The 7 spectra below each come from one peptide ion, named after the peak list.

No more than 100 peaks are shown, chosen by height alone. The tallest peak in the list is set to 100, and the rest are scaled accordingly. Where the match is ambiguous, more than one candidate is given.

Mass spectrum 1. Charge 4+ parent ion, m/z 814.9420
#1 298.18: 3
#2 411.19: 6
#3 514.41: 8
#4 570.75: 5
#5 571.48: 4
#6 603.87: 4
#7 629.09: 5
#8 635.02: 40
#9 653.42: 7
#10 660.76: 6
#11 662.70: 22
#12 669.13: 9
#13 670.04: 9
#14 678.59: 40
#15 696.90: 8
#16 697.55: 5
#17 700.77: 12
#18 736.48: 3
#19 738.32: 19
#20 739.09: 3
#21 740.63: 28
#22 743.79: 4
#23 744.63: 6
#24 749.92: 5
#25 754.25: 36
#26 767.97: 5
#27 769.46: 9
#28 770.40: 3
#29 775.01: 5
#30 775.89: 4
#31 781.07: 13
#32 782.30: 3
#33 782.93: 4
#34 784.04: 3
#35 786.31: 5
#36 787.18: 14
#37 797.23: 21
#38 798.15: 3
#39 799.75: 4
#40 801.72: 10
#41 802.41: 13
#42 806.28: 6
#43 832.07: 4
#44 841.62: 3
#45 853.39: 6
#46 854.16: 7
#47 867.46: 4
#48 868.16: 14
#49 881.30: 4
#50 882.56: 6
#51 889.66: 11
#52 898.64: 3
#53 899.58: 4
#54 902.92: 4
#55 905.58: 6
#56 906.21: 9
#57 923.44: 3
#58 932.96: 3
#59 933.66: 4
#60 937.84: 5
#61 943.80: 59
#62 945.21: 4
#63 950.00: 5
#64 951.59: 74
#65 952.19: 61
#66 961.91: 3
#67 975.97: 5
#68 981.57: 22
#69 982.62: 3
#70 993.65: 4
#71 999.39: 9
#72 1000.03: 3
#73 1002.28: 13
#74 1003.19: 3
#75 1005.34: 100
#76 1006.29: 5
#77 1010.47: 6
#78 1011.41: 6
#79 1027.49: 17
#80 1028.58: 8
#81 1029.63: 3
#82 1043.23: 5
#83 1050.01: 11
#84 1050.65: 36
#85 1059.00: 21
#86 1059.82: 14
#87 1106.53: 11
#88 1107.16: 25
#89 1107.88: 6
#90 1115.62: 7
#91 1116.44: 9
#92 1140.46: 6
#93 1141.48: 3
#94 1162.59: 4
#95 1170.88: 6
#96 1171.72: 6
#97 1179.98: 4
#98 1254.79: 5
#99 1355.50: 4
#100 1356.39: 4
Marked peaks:
696.90,y12++
740.63,y13++
797.23,y14++
853.39,y15++
902.92,y16++
951.59,y17++
635.02,y17+++
1002.28,y18++
1059.00,y19++
1115.62,y20++
298.18,b3+
411.19,b4+
786.31,b7+
899.58,b8+
1027.49,b9+
1254.79,b11+
678.59,b12++
889.66,b16++
1050.01,y19-H2O++
1106.53,y20-H2O++
769.46,b7-NH3+
770.40,b7-NH3+ M+1
1028.58,b9+ M+1
Ranking:
1) LLALNNFLQINTPVLLSSVNQHPESYGFK: 99%
Error: +3.0 ppm

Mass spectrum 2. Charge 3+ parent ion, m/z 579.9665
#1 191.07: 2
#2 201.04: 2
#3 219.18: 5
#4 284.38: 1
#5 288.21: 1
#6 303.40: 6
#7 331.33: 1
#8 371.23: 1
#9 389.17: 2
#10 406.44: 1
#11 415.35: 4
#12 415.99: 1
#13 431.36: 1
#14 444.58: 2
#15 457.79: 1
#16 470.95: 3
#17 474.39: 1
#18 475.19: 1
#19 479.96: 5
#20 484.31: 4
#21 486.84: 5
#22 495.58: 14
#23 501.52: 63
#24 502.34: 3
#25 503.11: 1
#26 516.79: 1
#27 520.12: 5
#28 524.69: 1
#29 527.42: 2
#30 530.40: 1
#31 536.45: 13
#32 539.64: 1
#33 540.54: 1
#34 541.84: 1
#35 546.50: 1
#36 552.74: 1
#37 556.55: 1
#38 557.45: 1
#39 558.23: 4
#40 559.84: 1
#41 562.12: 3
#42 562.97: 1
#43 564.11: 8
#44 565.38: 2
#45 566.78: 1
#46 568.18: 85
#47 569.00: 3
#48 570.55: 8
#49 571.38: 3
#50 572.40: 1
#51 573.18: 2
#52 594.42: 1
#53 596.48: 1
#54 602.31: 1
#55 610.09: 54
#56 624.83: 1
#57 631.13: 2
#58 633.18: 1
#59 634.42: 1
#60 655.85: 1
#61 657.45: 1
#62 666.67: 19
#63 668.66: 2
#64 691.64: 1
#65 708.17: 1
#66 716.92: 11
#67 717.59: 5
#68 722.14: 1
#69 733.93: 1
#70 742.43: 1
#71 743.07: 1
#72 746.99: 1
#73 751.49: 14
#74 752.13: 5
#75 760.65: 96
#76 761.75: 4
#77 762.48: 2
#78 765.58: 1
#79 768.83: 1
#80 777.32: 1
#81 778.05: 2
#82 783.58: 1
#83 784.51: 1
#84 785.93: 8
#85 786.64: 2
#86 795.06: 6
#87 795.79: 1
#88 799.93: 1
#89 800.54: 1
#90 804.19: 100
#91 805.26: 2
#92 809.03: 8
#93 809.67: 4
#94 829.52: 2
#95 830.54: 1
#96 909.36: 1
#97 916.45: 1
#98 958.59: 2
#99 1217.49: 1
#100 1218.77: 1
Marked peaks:
303.40,y2+
415.35,y7++
479.96,y8++
536.45,y9++
610.09,y10++
666.67,y11++
716.92,y12++
760.65,y13++
804.19,y14++
219.18,b2+
520.12,b5+
470.95,y8-H2O++
751.49,y13-H2O++
501.52,y13-H2O+++
795.06,y14-H2O++
389.17,b4-H2O+
191.07,a2+
Ranking:
1) MSSTLFLEPVSQDKR: 99%
Error: +0.5 ppm

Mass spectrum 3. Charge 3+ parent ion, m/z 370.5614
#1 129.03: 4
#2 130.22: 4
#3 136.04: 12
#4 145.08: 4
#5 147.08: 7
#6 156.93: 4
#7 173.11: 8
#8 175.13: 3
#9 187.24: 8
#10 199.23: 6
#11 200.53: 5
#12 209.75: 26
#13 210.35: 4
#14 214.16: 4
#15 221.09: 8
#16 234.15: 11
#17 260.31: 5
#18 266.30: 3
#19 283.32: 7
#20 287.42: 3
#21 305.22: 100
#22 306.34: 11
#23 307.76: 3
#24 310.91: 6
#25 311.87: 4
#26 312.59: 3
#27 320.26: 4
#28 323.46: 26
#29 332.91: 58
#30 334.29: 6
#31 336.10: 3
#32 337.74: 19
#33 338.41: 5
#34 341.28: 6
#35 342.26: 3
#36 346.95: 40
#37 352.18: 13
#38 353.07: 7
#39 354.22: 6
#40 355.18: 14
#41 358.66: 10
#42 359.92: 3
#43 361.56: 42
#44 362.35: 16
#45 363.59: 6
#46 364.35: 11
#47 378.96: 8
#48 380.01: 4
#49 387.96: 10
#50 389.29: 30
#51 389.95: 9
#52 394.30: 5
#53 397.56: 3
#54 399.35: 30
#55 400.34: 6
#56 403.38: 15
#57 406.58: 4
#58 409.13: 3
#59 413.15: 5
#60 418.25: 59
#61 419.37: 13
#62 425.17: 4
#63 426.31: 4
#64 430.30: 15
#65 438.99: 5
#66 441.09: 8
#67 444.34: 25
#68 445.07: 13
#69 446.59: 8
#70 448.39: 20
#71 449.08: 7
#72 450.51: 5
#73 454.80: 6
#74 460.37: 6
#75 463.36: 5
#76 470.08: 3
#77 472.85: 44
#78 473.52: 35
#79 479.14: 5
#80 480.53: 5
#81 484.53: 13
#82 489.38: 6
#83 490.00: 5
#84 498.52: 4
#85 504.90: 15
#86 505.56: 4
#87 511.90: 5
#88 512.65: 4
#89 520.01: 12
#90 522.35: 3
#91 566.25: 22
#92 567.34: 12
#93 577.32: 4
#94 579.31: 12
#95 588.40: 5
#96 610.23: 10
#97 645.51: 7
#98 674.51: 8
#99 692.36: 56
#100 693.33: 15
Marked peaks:
147.08,y1+
234.15,y2+
305.22,y3+
418.25,y4+
209.75,y4++
588.40,y6+
323.46,y7++
448.39,y9++
504.90,y10++
352.18,b3+
522.35,b5+
579.31,b6+
692.36,b7+
346.95,b7++
403.38,b8++
337.74,b7-H2O++
473.52,b10-H2O++
419.37,y4+ M+1
693.33,b7+ M+1
Ranking:
1) TIHLGGLIASK: 99%
Error: +1.7 ppm

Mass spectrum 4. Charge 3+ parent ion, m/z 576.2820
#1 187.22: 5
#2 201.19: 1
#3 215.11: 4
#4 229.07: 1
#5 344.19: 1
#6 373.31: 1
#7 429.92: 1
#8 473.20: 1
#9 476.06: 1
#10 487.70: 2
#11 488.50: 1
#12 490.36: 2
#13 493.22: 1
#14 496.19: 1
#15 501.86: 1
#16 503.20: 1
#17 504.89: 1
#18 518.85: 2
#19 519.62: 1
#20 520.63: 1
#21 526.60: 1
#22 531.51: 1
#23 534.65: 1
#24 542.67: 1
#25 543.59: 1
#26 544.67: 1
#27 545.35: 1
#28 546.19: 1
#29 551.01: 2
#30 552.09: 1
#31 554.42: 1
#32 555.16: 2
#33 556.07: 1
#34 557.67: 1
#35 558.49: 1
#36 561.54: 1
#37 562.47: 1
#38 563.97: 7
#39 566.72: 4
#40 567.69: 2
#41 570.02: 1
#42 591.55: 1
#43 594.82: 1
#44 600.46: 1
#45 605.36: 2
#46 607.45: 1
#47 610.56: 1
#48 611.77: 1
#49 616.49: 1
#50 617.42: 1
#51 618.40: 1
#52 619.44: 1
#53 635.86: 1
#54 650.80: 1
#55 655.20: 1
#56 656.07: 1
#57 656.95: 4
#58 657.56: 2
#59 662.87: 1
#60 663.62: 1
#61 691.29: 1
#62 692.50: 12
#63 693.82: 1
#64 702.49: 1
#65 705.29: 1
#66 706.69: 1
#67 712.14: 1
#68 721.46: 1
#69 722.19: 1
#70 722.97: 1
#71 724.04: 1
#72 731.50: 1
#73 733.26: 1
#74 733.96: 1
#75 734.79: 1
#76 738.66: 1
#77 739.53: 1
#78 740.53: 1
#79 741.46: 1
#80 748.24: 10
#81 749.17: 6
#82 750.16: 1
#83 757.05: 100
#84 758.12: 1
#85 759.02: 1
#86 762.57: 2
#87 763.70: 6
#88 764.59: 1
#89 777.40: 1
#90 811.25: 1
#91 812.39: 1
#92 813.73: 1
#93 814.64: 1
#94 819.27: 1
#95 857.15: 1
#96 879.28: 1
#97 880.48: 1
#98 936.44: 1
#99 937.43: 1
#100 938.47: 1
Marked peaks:
518.85,y9++
656.95,y11++
692.50,y12++
757.05,y13++
215.11,b2+
187.22,a2+
748.24,b7+ or y13-H2O++
Ranking:
1) TLEAYLGMDKDSIDR: 99%
Error: -0.1 ppm

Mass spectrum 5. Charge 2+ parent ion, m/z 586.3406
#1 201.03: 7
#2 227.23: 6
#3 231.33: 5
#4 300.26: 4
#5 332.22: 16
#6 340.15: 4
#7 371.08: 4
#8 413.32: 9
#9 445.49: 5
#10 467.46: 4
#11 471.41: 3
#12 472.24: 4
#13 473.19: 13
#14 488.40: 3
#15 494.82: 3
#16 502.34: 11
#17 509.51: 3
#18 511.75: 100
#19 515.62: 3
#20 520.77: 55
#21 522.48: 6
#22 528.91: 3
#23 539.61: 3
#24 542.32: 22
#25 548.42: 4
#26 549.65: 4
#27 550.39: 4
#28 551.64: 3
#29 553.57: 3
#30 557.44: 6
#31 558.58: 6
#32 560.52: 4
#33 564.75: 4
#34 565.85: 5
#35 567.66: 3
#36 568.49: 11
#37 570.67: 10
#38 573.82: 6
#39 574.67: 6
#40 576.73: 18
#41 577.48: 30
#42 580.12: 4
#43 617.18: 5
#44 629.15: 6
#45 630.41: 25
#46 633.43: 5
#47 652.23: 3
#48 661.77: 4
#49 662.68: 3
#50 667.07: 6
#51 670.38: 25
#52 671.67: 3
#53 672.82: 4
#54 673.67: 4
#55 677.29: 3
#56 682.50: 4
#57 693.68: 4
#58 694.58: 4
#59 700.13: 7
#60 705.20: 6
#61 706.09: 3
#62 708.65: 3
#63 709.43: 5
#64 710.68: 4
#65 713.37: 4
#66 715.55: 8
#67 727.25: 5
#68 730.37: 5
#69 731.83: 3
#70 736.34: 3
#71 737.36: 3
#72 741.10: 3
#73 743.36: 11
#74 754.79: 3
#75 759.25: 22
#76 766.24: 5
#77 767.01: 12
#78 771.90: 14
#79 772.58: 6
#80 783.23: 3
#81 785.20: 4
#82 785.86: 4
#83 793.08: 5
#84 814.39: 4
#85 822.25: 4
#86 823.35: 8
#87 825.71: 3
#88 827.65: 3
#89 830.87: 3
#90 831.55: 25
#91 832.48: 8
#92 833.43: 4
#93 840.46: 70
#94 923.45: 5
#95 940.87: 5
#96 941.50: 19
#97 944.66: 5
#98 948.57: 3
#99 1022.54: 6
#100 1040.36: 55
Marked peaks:
332.22,y3+
502.34,y5+
630.41,y6+
300.26,b2+
413.32,b3+
542.32,b4+
670.38,b5+
840.46,b7+
941.50,b8+
709.43,b6-H2O+
1022.54,b9-H2O+
577.48,precursor-H2O++
Ranking:
1) LWIEQGLTVI: 99%
Error: +1.5 ppm

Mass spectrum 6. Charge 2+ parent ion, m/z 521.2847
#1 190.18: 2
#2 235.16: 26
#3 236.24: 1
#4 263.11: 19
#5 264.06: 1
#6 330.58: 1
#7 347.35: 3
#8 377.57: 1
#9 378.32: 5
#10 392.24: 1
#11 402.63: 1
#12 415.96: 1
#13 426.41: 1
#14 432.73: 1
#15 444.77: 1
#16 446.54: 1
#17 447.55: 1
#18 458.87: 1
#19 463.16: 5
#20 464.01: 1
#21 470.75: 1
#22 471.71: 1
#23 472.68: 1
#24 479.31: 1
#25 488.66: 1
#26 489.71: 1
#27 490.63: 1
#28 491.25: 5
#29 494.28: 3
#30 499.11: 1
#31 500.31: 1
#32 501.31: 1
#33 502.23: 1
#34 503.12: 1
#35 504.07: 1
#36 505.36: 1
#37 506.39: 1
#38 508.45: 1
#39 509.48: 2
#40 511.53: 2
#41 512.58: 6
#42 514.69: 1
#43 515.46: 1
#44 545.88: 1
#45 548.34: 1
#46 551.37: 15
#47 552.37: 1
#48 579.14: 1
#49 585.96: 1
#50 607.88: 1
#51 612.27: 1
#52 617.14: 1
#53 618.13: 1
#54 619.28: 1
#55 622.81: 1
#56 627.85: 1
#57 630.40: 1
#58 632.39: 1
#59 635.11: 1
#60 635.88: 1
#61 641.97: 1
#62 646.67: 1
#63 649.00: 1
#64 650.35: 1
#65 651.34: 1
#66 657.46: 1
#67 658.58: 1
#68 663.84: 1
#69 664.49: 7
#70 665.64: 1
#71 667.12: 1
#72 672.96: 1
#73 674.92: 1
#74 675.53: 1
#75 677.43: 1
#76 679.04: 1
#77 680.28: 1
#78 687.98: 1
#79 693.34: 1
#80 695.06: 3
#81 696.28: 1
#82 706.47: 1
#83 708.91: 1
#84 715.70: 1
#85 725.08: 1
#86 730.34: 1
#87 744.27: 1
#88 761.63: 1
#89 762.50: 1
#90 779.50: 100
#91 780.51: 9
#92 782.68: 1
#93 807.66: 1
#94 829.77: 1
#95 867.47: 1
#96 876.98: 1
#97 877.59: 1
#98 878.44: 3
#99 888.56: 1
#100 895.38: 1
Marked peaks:
347.35,y3+
494.28,y4+
551.37,y5+
664.49,y6+
779.50,y7+
878.44,y8+
263.11,b2+
378.32,b3+
491.25,b4+
235.16,a2+
463.16,a4+
512.58,precursor-H2O++
552.37,y5+ M+1
665.64,y6+ M+1
780.51,y7+ M+1
Ranking:
1) YVDLGFSIK: 99%
Error: +0.6 ppm

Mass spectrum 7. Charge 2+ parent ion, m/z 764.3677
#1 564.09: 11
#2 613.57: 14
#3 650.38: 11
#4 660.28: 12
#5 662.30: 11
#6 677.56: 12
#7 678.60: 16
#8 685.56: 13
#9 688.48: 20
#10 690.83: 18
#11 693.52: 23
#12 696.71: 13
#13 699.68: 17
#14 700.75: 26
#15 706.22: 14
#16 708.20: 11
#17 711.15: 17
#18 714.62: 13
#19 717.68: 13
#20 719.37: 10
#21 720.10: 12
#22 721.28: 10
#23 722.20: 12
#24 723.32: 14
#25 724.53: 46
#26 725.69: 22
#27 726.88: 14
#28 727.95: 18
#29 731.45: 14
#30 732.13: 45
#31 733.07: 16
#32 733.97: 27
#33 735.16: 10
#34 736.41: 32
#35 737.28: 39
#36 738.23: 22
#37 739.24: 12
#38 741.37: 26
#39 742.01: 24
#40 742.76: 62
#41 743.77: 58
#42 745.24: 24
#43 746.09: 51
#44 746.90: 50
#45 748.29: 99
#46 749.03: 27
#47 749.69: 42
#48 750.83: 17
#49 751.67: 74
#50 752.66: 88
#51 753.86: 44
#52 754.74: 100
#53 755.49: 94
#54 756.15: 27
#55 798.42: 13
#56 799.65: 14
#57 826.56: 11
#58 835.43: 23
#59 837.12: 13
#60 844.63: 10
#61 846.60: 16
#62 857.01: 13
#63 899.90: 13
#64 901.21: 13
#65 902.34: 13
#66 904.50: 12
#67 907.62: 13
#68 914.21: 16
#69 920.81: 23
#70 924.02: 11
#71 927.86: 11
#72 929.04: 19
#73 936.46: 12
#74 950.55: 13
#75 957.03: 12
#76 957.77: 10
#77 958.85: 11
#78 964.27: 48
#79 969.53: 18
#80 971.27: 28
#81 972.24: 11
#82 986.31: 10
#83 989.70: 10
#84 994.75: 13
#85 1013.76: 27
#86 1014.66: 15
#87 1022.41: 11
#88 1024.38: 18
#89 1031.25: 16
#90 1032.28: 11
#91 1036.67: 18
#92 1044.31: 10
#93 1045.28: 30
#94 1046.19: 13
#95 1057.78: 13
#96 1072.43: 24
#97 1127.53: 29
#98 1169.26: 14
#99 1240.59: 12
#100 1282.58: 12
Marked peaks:
688.48,y6+
835.43,y7+
964.27,y8+
1127.53,y9+
1240.59,y10+
1282.58,b11+
Ranking:
1) SAELYEFDDVLAR: 90%
Error: -2.9 ppm

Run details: Species in the dataset: Bathymodiolus thermophilus and Bathymodiolus azoricus. Protease used: trypsin. Expect fragment mass errors of up to 0.5 m/z.